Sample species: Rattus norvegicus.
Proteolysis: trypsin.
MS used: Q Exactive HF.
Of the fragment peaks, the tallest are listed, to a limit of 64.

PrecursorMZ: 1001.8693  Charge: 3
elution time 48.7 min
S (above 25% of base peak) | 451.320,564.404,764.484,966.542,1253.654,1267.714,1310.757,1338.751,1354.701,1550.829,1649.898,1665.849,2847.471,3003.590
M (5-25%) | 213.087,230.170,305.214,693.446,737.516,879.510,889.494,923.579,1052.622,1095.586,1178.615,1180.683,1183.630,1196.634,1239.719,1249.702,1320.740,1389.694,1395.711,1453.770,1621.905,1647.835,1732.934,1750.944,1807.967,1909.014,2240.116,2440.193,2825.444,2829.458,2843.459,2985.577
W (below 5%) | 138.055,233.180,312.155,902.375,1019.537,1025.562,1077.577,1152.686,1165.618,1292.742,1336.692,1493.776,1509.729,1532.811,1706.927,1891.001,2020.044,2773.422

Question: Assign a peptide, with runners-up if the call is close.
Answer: [TMTpro]-K[TMTpro]GEEQSAPDVTGTESDAELK[TMTpro]
Confidence: very high

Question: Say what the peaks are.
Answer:
213.087 → internal-PD
305.214 → whole tag
312.155 → internal-PDV
451.320 → y1+
564.404 → y2+
693.446 → y3+
737.516 → b1+
764.484 → y4+
879.510 → y5+
923.579 → b3+
966.542 → y6+
1019.537 → b14++
1052.622 → b4+
1077.577 → y7-H2O+
1095.586 → y7+
1152.686 → a5+
1178.615 → y8-H2O+
1180.683 → b5+
1196.634 → y8+
1239.719 → a6+
1249.702 → b6-H2O+
1253.654 → y9+
1267.714 → b6+
1310.757 → a7+
1320.740 → b7-H2O+
1336.692 → y10-H2O+
1338.751 → b7+
1354.701 → y10+
1453.770 → y11+
1532.811 → b9-H2O+
1550.829 → b9+
1621.905 → a10+
1647.835 → y13-H2O+
1649.898 → b10+
1665.849 → y13+
1732.934 → b11-H2O+
1750.944 → b11+
1807.967 → b12+
1891.001 → b13-H2O+
1909.014 → b13+
2020.044 → b14-H2O+
2240.116 → b16+
2440.193 → b18+
3003.590 → parent+

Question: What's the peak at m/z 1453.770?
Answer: The signal at m/z 1453.770 corresponds to y11+, namely the last 11 residues (VTGTESDAELK), charge 1+.